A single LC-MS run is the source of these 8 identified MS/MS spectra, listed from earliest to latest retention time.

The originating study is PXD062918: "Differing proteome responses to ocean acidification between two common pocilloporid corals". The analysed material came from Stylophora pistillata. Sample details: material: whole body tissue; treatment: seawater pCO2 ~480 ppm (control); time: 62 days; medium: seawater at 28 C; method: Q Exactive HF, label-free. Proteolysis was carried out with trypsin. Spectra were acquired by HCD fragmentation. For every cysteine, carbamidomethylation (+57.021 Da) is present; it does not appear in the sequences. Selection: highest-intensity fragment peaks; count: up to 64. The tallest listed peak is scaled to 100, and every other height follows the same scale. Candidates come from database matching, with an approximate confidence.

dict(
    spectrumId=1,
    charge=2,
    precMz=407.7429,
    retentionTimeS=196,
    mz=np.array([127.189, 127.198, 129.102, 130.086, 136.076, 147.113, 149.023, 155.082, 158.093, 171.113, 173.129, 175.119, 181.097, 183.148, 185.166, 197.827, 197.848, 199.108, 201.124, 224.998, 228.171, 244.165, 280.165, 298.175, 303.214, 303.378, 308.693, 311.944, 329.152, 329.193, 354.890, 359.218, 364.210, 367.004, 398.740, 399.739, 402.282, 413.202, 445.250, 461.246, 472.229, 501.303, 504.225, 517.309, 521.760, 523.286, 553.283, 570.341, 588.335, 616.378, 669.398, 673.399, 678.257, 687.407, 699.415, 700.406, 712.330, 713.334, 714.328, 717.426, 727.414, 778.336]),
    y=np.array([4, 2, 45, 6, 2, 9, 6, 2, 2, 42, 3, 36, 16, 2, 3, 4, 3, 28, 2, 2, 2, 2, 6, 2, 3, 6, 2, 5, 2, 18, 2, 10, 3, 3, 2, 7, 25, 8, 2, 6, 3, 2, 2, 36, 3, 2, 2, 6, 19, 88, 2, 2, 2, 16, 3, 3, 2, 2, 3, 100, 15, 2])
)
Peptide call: PTVDVKR (prob. 0.99)
Formula: C35H63N11O11
Matched intensity: 65%
Assignments: 175.119: y1 | 303.214: y2 | 402.282: y3 | 517.309: y4 | 616.378: y5 | 308.693: y5++ | 717.426: y6 | 359.218: y6++ | 199.108: b2 | 298.175: b3 | 413.202: b4 | 158.093: y1-NH3 | 699.415: y6-H2O | 700.406: y6-NH3 | 181.097: b2-H2O | 280.165: b3-H2O | 171.113: a2 | 398.740: parent-H2O++ | 173.129: internal TV-CO | 201.124: internal TV | 228.171: internal VK

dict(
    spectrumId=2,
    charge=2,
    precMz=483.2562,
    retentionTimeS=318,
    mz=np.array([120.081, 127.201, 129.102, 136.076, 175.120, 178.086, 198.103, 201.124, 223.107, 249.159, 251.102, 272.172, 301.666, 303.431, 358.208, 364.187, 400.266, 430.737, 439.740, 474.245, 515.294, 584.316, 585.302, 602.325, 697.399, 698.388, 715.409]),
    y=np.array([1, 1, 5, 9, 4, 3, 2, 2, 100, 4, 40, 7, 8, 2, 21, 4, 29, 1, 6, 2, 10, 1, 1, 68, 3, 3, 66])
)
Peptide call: SYLSDKPR (prob. 0.99)
Formula: C42H68N12O14
Matched intensity: 95%
Assignments: 175.120: y1 | 272.172: y2 | 400.266: y3 | 515.294: y4 | 602.325: y5 | 301.666: y5++ | 715.409: y6 | 358.208: y6++ | 439.740: y7++ | 251.102: b2 | 364.187: b3 | 584.316: y5-H2O | 585.302: y5-NH3 | 697.399: y6-H2O | 698.388: y6-NH3 | 430.737: y7-H2O++ | 223.107: a2 | 201.124: internal LS | 136.076: immonium Y

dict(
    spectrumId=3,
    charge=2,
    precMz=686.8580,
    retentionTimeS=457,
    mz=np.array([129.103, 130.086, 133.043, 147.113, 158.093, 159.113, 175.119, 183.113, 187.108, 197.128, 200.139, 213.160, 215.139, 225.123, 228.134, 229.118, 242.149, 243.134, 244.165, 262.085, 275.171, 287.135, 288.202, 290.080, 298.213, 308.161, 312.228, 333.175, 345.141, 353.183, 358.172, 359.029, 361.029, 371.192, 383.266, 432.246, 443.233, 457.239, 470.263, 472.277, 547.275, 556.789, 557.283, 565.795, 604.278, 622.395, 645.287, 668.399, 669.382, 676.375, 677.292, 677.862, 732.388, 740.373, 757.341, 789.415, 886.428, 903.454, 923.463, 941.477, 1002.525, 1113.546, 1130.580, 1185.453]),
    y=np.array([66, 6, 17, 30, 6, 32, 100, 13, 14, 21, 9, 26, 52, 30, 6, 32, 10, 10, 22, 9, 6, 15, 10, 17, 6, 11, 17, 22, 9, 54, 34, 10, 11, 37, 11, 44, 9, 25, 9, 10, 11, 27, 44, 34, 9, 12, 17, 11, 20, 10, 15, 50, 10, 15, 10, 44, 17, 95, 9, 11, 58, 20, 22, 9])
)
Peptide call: EIQVNGGKDVGEK (prob. 0.99)
Formula: C57H97N17O22
Matched intensity: 56%
Assignments: 147.113: y1 | 333.175: y3 | 432.246: y4 | 547.275: y5 | 732.388: y7 | 789.415: y8 | 903.454: y9 | 1002.525: y10 | 1130.580: y11 | 565.795: y11++ | 243.134: b2 | 371.192: b3 | 470.263: b4 | 941.477: b9 | 129.103: y1-H2O | 130.086: y1-NH3 | 886.428: y9-NH3 | 1113.546: y11-NH3 | 556.789: y11-H2O++ | 557.283: y11-NH3++ | 225.123: b2-H2O | 353.183: b3-H2O | 923.463: b9-H2O | 215.139: a2 | 200.139: internal QV-CO | 228.134: internal QV | 242.149: internal IQ | 358.172: internal GGKD

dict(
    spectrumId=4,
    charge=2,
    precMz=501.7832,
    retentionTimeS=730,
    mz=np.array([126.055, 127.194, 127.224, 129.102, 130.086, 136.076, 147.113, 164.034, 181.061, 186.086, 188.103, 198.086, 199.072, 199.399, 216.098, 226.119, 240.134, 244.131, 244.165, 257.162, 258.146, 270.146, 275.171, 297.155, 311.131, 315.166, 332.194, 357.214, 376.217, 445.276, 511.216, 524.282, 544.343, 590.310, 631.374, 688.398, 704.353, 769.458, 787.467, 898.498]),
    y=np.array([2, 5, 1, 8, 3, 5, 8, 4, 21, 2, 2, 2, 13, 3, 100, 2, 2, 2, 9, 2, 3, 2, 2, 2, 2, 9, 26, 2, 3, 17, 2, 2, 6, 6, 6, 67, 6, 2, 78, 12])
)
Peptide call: SQVGSVIGQK (prob. 0.99)
Formula: C42H75N13O15
Matched intensity: 83%
Assignments: 147.113: y1 | 275.171: y2 | 332.194: y3 | 445.276: y4 | 544.343: y5 | 631.374: y6 | 688.398: y7 | 787.467: y8 | 216.098: b2 | 315.166: b3 | 129.102: y1-H2O | 130.086: y1-NH3 | 257.162: y2-H2O | 258.146: y2-NH3 | 769.458: y8-H2O | 898.498: y9-NH3 | 198.086: b2-H2O | 199.072: b2-NH3 | 297.155: b3-H2O | 188.103: a2 | 186.086: internal GQ | 226.119: internal VGS-H2O | 244.131: internal VGS | 357.214: internal GSVI

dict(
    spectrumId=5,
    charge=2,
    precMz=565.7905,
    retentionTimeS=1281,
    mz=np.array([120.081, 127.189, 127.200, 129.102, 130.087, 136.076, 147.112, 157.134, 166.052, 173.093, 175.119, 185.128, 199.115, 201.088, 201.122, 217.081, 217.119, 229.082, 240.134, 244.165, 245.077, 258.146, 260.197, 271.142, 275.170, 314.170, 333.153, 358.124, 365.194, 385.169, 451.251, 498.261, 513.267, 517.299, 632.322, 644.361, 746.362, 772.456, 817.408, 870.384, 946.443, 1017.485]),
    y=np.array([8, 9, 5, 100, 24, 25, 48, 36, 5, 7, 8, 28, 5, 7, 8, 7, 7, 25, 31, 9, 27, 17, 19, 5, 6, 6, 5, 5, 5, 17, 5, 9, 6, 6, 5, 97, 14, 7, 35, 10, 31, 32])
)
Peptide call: IAEANDELQK (prob. 0.99)
Formula: C47H79N13O19
Matched intensity: 50%
Assignments: 147.112: y1 | 275.170: y2 | 517.299: y4 | 632.322: y5 | 746.362: y6 | 817.408: y7 | 946.443: y8 | 1017.485: y9 | 185.128: b2 | 314.170: b3 | 129.102: y1-H2O | 130.087: y1-NH3 | 258.146: y2-NH3 | 157.134: a2

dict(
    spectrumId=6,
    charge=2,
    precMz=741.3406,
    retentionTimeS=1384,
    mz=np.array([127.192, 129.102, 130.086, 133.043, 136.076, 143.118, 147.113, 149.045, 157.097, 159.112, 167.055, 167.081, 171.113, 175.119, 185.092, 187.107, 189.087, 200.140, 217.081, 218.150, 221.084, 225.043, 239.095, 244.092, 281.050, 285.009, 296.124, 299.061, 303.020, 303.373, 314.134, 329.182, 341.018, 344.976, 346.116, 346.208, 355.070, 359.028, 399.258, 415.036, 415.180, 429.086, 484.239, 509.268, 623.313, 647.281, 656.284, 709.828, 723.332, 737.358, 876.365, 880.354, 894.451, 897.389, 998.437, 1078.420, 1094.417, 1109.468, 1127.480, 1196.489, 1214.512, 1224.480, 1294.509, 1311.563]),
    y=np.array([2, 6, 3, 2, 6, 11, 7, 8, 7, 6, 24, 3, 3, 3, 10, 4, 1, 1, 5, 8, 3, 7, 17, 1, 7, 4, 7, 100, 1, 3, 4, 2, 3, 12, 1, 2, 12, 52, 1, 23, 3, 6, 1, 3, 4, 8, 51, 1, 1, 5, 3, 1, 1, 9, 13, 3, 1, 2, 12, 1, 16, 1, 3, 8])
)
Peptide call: GIPSETCNNYQAK (prob. 0.99)
Formula: C61H96N18O23S
Matched intensity: 37%
Assignments: 147.113: y1 | 218.150: y2 | 346.208: y3 | 509.268: y4 | 623.313: y5 | 737.358: y6 | 897.389: y7 | 998.437: y8 | 1127.480: y9 | 1214.512: y10 | 1311.563: y11 | 656.284: y11++ | 171.113: b2 | 484.239: b5 | 129.102: y1-H2O | 130.086: y1-NH3 | 200.140: y2-H2O | 329.182: y3-NH3 | 880.354: y7-NH3 | 1109.468: y9-H2O | 1196.489: y10-H2O | 647.281: y11-H2O++ | 143.118: a2 | 296.124: internal PSE-H2O | 314.134: internal PSE | 415.180: internal PSET | 133.043: immonium C(cam) | 136.076: immonium Y

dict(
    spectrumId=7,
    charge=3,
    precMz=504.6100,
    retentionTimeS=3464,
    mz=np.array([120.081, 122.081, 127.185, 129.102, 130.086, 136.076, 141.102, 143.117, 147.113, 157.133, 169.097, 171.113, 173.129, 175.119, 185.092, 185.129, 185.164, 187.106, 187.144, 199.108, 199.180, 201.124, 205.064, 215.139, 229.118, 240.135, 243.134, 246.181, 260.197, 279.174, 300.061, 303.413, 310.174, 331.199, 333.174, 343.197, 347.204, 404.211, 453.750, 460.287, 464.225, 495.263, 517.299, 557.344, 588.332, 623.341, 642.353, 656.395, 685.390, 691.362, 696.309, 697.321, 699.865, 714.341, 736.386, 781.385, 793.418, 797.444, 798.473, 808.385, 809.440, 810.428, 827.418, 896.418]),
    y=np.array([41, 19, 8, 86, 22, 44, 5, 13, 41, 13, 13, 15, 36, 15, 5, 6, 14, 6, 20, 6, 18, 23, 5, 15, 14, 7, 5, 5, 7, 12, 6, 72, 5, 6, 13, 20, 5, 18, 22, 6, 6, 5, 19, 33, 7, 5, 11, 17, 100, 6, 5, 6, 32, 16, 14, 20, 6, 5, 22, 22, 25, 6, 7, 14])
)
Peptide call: IDDNQKIPALAGEK (prob. 0.99)
Formula: C65H110N18O23
Matched intensity: 41%
Assignments: 147.113: y1 | 333.174: y3 | 404.211: y4 | 517.299: y5 | 588.332: y6 | 685.390: y7 | 343.197: y7++ | 798.473: y8 | 642.353: y12++ | 699.865: y13++ | 229.118: b2 | 714.341: b6 | 827.418: b7 | 129.102: y1-H2O | 130.086: y1-NH3 | 697.321: b6-NH3 | 201.124: a2

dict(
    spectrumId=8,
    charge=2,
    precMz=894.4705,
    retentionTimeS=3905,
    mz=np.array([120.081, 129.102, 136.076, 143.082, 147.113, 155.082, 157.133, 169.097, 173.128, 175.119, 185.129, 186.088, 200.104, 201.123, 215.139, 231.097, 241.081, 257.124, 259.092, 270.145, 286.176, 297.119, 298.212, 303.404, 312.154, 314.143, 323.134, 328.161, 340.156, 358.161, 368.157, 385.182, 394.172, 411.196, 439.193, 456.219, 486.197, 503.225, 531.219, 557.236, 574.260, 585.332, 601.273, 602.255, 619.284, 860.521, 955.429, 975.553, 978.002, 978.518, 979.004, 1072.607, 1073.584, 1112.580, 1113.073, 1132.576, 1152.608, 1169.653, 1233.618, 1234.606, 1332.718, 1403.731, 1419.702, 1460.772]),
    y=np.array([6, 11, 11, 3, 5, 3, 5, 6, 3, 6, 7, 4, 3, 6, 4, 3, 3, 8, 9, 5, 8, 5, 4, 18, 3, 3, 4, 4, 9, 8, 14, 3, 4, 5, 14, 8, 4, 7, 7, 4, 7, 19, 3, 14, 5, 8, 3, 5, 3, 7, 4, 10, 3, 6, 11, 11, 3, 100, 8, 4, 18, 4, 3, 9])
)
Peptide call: AANAGAYPPDLSLITSAR (prob. 0.99)
Formula: C78H126N22O26
Matched intensity: 55%
Assignments: 175.119: y1 | 860.521: y8 | 975.553: y9 | 1072.607: y10 | 1169.653: y11 | 585.332: y11++ | 1332.718: y12 | 1460.772: y14 | 143.082: b2 | 257.124: b3 | 328.161: b4 | 385.182: b5 | 456.219: b6 | 619.284: b7 | 368.157: b5-NH3 | 439.193: b6-NH3 | 601.273: b7-H2O | 602.255: b7-NH3 | 173.128: internal LS-CO | 186.088: internal AN | 200.104: internal AGA | 201.123: internal LS | 215.139: internal IT | 136.076: immonium Y